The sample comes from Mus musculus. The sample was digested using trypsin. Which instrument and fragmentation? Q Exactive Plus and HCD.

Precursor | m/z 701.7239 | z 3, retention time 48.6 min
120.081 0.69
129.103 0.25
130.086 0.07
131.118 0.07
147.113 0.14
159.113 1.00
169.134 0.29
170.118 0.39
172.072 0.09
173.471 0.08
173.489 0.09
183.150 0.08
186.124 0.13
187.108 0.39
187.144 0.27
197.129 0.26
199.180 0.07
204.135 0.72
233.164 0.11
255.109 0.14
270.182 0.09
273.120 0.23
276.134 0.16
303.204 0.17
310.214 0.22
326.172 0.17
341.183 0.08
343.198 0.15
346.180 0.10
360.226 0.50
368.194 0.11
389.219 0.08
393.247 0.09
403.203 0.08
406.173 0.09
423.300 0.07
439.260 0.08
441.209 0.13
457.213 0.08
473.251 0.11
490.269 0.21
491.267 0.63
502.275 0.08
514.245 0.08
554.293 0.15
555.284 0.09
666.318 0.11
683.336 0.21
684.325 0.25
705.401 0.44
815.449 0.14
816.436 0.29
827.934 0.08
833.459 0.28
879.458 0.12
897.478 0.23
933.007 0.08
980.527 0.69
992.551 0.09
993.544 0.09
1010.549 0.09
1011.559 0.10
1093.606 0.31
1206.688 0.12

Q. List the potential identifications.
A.
1) SVGNTIEPVILFQK(hib)MGVGK [90%]

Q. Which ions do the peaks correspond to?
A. 120.081 immonium F; 129.103 y1-H2O; 130.086 y1-NH3; 147.113 y1; 159.113 a2; 169.134 int. PV-CO; 172.072 int. GN; 186.124 y2-H2O; 187.108 b2; 197.129 int. PV; 204.135 y2; 255.109 int. GNT-H2O; 273.120 int. GNT; 276.134 int. FQ; 303.204 y3; 310.214 int. PVI; 326.172 int. EPV; 343.198 y4-NH3; 346.180 int. K(hib)M; 360.226 y4; 389.219 int. LFQ; 403.203 int. K(hib)MG; 423.300 int. PVIL; 439.260 int. IEPV; 441.209 b5-H2O; 490.269 int. FQK(hib); 491.267 y5; 502.275 int. K(hib)MGV; 554.293 b6-H2O; 555.284 b6-NH3; 683.336 b7-H2O; 684.325 b7-NH3; 705.401 y6; 816.436 y7-NH3; 833.459 y7; 879.458 b9-H2O; 897.478 b9; 980.527 y8; 992.551 b10-H2O; 1010.549 b10; 1011.559 b10 isotope; 1093.606 y9; 1206.688 y10